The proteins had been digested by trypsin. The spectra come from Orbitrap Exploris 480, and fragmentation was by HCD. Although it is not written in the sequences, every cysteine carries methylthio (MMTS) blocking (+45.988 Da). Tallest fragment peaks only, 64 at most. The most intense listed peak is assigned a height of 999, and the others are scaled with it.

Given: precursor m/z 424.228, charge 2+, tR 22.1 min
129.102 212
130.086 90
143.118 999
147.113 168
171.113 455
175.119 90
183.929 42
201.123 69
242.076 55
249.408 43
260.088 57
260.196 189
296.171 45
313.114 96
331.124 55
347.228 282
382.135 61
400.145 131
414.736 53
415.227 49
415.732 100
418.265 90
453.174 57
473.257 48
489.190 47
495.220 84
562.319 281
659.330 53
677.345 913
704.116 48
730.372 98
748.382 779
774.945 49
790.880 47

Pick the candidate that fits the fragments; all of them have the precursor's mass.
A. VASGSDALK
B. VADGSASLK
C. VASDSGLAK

Choice B (VADGSASLK). Ion matches (b and y): 5 for A, 8 for B and 4 for C.

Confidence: 99%
What each peak is:
| m/z | ion |
|---|---|
| 143.118 | a2 |
| 677.345 | y7 |
| 748.382 | y8 |
| 171.113 | b2 |
| 347.228 | y3 |
| 562.319 | y6 |
| 129.102 | y1-H2O |
| 260.196 | y2 |
| 147.113 | y1 |
| 730.372 | y8-H2O |
| 418.265 | y4 |
| 130.086 | y1-NH3 |
| 201.123 | y4-NH3(2+) |
| 260.088 | DGS internal |
| 331.124 | ADGS internal |
| 242.076 | DGS-H2O internal |
| 659.330 | y7-H2O |
| 415.227 | prec-H2O(2+) |